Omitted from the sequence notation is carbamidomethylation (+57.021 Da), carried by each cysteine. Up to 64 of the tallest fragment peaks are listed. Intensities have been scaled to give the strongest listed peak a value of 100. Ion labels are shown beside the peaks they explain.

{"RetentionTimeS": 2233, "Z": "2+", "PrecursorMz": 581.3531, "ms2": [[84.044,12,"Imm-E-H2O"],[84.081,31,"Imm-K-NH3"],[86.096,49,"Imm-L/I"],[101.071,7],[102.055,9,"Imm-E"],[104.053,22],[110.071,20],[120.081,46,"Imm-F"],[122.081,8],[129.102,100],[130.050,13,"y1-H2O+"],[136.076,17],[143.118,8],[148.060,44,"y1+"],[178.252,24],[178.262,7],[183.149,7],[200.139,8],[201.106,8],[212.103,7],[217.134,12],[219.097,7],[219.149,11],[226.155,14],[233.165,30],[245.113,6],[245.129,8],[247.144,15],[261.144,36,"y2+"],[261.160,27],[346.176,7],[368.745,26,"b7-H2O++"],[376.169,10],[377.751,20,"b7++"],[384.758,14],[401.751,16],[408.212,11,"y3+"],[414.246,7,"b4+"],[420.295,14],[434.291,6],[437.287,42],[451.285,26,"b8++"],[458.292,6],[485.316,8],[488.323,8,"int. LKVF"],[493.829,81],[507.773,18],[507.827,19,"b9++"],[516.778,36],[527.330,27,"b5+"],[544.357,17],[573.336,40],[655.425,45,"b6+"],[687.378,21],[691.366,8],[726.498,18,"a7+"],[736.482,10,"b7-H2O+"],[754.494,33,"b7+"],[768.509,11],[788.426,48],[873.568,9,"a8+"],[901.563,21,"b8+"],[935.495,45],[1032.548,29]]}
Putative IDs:
#1 TRGVLKVFLE, 0.99
PTMs: none | Molecular formula: C54H92N14O14 | Calculated monoisotopic mass: 1160.6917 Da | Mass error: -0.1 ppm | Bond coverage: 6 of 9 | Protein: Histone H4 (H4C1, P62805) | Taxon: Homo sapiens | Measured neutral mass: 1160.692 Da | Residues whose order the peaks leave open: T1-V4

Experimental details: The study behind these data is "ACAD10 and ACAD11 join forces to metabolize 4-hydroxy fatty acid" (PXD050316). The specimen is from Homo sapiens. Experimental condition: material: cell lysate affinity pull-down; extract: anti-HA pull-down. Protease used: Glu-C. Peptides were fragmented with HCD and the spectra were recorded on Orbitrap Fusion Lumos.